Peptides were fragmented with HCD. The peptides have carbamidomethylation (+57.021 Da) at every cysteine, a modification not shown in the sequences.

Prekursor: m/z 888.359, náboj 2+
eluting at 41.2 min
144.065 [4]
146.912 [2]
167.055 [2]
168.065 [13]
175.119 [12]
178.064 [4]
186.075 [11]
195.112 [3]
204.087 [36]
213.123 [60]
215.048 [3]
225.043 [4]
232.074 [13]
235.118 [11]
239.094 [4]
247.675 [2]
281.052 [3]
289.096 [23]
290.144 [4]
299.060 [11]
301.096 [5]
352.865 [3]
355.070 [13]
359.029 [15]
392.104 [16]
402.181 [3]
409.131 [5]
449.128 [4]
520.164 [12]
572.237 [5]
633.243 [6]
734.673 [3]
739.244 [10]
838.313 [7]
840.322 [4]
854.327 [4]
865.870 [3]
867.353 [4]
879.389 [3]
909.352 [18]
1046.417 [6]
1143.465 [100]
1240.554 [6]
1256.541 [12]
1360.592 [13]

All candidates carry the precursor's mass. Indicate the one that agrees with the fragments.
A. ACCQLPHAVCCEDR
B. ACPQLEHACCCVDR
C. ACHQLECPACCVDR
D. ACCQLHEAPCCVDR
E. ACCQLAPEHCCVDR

A, that is, ACCQLPHAVCCEDR. Ion types: b and y; matched: 14 for A, 3 for B, 3 for C, 9 for D and 9 for E.

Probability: 0.99
Interpreted peaks:
175.119 → y1
290.144 → y2
739.244 → y5
838.313 → y6
909.352 → y7
1046.417 → y8
1143.465 → y9
572.237 → y9²⁺
1256.541 → y10
232.074 → b2
392.104 → b3
520.164 → b4
633.243 → b5
867.353 → b7
235.118 → internal-PH
289.096 → internal-CQ
402.181 → internal-CQL
449.128 → internal-CCQ